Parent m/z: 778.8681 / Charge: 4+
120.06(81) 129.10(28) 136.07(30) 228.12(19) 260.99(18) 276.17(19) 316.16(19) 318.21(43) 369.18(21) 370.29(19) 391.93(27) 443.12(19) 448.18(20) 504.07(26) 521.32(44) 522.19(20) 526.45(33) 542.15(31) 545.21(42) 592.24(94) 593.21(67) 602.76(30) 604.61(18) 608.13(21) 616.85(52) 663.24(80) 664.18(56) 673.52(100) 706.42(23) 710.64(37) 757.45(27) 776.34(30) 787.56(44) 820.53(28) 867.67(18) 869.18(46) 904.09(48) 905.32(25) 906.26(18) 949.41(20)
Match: KYIHC[Carbamidomethyl]SSPDTTEPGYINIMELAASVC[Carbamidomethyl]R
Confidence: 90%
Other candidates: n/a
Mods: carbamidomethylation on C5 and carbamidomethylation on C26 | Share of listed intensity explained: 35% | Cleavages seen: 8 of 26 | Measured neutral mass: 3111.443 Da | Stretches of unproven order: K1-H4, C5-D9, T10-G14, I16-E20, S24-R27
Peak identities: 136.07 (immonium Y), 260.99 (y4^2), 504.07 (y4-17), 521.32 (y4), 522.19 (y4 iso1), 542.15 (b4), 545.21 (b9^2), 592.24 (y5), 663.24 (y6), 776.34 (y7), 787.56 (b14^2), 869.18 (b15^2)

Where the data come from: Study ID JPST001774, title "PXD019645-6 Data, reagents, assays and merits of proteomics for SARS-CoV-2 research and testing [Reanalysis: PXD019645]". Cleavage enzyme: trypsin. Measured on Orbitrap Fusion Lumos. Fragment m/z values are accurate only to about 0.5.